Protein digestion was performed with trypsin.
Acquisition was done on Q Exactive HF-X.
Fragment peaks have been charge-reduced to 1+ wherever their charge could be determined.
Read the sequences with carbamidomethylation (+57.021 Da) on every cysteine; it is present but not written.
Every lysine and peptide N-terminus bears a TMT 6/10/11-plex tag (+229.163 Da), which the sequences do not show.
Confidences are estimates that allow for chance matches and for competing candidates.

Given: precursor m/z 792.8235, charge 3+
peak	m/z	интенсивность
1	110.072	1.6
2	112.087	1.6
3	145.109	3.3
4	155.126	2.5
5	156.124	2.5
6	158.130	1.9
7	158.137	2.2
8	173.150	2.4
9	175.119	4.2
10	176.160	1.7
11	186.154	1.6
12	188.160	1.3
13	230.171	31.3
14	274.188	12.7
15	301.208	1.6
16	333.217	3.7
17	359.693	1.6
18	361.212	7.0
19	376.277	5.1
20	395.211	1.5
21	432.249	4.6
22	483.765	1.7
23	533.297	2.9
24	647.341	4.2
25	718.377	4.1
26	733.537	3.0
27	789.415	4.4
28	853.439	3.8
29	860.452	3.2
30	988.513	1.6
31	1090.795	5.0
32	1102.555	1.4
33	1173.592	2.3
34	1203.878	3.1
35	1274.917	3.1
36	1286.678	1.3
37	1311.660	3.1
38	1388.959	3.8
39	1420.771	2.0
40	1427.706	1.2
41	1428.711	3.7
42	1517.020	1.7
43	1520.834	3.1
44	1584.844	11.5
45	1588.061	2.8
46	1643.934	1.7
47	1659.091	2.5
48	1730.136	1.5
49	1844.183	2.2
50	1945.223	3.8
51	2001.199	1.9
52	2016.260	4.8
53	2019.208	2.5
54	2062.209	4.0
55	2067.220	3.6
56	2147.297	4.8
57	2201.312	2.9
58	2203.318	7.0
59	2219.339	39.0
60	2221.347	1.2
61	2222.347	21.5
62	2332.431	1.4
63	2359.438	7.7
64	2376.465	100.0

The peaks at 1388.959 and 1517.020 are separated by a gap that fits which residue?
Spacing 128.061 -> glutamine (Q), residue mass 128.059.

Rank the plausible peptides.
MATNAAAQNAIKKK (confidence 0.99)

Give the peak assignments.
230.171: tag ion; 333.217: a1+; 361.212: b1+; 376.277: y1+; 432.249: b2+; 533.297: b3+; 647.341: b4+; 718.377: b5+; 733.537: y2+; 789.415: b6+; 860.452: b7+; 988.513: b8+; 1090.795: y3+; 1102.555: b9+; 1173.592: b10+; 1203.878: y4+; 1274.917: y5+; 1286.678: b11+; 1388.959: y6+; 1517.020: y7+; 1588.061: y8+; 1643.934: b12+; 1659.091: y9+; 1730.136: y10+; 1844.183: y11+; 1945.223: y12+; 2001.199: b13+; 2016.260: y13+; 2376.465: precursor+

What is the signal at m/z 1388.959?
m/z: 1388.959 | Ion: y6+ | Description: the last 6 residues (NAIKKK), charge 1+